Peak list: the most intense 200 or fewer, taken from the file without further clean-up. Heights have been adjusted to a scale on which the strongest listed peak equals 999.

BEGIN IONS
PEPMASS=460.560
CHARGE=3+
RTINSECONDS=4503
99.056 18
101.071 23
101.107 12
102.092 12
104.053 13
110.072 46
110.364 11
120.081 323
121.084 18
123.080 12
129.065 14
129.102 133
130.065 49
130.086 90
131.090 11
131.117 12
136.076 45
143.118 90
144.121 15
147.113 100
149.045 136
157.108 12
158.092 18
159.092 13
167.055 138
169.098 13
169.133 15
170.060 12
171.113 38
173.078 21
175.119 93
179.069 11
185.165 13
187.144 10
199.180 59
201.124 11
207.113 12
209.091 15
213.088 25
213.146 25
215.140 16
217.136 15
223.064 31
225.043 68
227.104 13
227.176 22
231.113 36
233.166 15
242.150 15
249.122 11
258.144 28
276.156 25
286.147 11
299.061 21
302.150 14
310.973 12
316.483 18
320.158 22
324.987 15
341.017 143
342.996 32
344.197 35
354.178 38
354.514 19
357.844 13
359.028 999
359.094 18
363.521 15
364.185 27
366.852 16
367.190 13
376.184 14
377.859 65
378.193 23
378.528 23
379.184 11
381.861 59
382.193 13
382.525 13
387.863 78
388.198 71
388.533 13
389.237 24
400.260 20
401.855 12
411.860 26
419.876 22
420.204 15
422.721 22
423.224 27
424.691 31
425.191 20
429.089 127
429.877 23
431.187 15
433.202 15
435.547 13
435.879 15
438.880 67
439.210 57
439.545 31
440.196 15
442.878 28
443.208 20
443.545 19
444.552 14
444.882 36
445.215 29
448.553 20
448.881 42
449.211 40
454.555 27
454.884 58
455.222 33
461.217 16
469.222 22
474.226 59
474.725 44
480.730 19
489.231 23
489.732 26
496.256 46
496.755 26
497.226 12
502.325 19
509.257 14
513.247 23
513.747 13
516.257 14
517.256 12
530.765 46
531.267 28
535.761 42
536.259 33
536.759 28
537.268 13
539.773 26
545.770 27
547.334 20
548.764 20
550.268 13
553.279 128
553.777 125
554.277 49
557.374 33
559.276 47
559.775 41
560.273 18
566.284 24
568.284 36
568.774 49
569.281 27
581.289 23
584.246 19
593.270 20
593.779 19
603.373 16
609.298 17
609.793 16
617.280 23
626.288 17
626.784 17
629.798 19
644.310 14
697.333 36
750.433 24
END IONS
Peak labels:
101.11,a1
104.05,imm. M
129.10,y1-H2O
130.09,y1-NH3
131.09,y1-NH3 isotope
147.11,y1
258.14,b2
424.69,y7-NH3^2
425.19,y7-NH3^2 isotope
433.20,y7^2
454.56,p-H2O^3
454.88,p-NH3^3
455.22,p-NH3^3 isotope
617.28,b10^2
626.29,y10^2
626.78,y10^2 isotope
Possible identities:
1. KEEKNMEVNMK (confidence 90%)
Theoretical neutral mass: 1378.6585 Da; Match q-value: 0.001; Protein match: ATP-dependent RNA helicase DHX29 (DHX29, Q7Z478); Location: 220-230; Measured neutral mass: 1378.658 Da

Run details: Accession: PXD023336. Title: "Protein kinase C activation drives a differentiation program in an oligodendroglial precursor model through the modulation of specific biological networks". The sample material stems from Homo sapiens. The enzyme used for digestion was trypsin. The instrument in this experiment was Q Exactive; ions were fragmented by HCD.